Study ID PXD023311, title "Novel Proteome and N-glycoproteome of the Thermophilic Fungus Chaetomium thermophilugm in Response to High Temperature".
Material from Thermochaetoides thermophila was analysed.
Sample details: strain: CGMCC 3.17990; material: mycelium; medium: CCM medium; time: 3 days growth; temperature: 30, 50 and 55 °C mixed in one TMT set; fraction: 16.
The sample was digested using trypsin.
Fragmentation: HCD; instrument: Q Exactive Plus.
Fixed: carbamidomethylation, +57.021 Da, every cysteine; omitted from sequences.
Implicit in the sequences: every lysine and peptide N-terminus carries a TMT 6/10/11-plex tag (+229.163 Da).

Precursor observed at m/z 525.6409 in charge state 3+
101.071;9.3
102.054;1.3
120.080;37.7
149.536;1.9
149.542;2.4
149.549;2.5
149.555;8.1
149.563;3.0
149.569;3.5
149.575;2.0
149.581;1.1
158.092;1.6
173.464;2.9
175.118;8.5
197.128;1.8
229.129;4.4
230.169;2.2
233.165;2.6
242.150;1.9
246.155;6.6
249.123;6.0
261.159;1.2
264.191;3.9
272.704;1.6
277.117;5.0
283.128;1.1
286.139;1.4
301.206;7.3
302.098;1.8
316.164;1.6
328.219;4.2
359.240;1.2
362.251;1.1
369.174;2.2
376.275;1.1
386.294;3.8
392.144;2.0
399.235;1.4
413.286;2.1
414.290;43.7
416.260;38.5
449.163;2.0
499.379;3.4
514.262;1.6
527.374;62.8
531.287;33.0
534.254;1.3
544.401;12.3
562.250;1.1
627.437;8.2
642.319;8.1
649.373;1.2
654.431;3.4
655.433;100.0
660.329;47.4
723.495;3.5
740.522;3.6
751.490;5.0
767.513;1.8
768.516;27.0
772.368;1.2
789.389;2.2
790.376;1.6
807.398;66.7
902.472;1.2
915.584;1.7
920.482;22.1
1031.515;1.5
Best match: ALLQIFEDGIAR, probability 99%
Modifications: only the fixed ones
Error: -1.4 ppm
Matched intensity: 89%
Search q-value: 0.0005
Order taken from the database: none
Marked peaks: 101.071 [imm. Q], 102.054 [imm. E], 120.080 [imm. F], 158.092 [y1-NH3], 175.118 [y1], 229.129 [y2-NH3], 230.169 [whole tag], 233.165 [internal-IF-CO], 242.150 [internal-LQ], 246.155 [y2], 249.123 [internal-FE-CO], 261.159 [internal-IF], 277.117 [internal-FE], 286.139 [internal-DGI], 301.206 [b1], 302.098 [internal-EDG], 359.240 [y3], 386.294 [a2], 392.144 [internal-FED], 399.235 [y4-NH3], 414.290 [b2], 416.260 [y4], 449.163 [internal-FEDG], 499.379 [a3], 514.262 [y5-NH3], 527.374 [b3], 531.287 [y5], 627.437 [a4], 642.319 [y6-H2O], 655.433 [b4], 660.329 [y6], 740.522 [a5], 751.490 [b5-NH3], 768.516 [b5], 789.389 [y7-H2O], 790.376 [y7-NH3], 807.398 [y7], 902.472 [y8-H2O], 915.584 [b6], 920.482 [y8], 1031.515 [y9-NH3]